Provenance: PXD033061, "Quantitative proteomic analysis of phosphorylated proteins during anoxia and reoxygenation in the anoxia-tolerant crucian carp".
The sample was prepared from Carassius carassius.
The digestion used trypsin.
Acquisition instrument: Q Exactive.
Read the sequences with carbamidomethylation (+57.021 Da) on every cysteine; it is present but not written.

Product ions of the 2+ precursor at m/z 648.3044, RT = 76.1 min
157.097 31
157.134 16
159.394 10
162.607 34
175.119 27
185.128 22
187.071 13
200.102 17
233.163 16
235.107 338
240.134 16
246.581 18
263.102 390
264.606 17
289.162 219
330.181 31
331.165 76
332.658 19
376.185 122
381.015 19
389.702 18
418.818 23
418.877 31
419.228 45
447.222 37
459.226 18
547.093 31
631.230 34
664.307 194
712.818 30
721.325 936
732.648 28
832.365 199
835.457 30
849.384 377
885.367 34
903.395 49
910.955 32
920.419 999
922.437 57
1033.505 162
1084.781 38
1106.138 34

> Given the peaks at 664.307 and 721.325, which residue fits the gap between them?
The two peaks differ by 57.018; this matches glycine (G), residue mass 57.021.

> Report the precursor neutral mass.
1294.594 Da, which is the difference m/z − 1.00728 multiplied by 2.

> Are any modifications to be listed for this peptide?
Yes, deamidation on N1.

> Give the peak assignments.
y1 +R 175.119, y2 +N 289.162, y5 +PYD 664.307, y5(2+) 332.658, y6 +G 721.325, y7 +Q 849.384, y8 +A 920.419, y9 +I 1033.505, b2 +N(+0.98)F 263.102, b3 +I 376.185, b4 +A 447.222, y7-17 832.365, y8-17 903.395, a2 235.107, a4 419.228, IA-28 internal 157.134, IA internal 185.128, AQ internal 200.102

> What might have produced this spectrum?
1) N(+0.98)FIAQGPYDNR (prob. 98%)

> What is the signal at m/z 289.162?
The peak at m/z 289.162 comes from y2, that is, the last 2 residues (NR), charge 1+.

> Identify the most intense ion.
The identity of the m/z 920.419 peak is y8: the last 8 residues (AQGPYDNR), charge 1+.